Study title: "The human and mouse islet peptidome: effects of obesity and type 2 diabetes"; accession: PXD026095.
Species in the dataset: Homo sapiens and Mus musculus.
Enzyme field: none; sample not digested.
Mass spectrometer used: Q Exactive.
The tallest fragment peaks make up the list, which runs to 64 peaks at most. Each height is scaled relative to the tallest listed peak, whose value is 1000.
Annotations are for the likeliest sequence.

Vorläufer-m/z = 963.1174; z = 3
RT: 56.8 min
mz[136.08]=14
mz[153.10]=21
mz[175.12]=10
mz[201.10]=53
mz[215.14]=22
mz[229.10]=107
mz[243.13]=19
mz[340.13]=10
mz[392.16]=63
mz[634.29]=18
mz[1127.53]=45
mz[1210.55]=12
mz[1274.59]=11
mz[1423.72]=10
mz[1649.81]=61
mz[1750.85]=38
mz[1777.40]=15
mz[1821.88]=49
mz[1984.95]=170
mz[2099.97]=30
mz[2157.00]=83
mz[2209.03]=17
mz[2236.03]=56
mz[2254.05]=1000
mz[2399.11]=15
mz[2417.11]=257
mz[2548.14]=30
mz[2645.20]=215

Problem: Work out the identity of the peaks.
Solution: y19 (2254.05); y20 (2417.11); y22 (2645.20); y16 (1984.95); internal-PM (229.10); y18 (2157.00); internal-PMY (392.16); y13 (1649.81); y19-H2O (2236.03); internal-PM-CO (201.10); y15 (1821.88); y19²⁺ (1127.53); y14 (1750.85); y21 (2548.14); y17 (2099.97); a2 (215.14); b2 (243.13); b5 (634.29); y20-H2O (2399.11); imm(Y) (136.08); y21²⁺ (1274.59); y1 (175.12)

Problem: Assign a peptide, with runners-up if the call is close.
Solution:
1. LEPMYPGDYATPEQMAQYETQLRR 0.99

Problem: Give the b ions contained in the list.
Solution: b2 and b5.

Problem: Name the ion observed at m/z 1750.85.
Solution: m/z 1750.85 corresponds to y14, i.e. the last 14 residues (TPEQMAQYETQLRR), charge 1+.